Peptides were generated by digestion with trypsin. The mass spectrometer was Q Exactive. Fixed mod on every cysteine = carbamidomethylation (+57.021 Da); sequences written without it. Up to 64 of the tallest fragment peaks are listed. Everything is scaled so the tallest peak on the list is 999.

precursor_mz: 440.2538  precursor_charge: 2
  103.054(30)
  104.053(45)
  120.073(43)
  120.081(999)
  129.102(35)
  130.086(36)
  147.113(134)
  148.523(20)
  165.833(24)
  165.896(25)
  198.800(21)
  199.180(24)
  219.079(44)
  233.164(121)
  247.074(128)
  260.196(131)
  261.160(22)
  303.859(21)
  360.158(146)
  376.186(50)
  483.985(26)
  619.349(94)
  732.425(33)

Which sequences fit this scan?
FLDMIIK 95%

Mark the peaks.
y1 (147.113); y2 (260.196); y5 (619.349); y6 (732.425); b2 (261.160); b3 (376.186); y1-H2O (129.102); y1-NH3 (130.086); a2 (233.164); internal DM-CO (219.079); internal DM (247.074); internal LDM (360.158); Imm-M (104.053); Imm-F (120.081)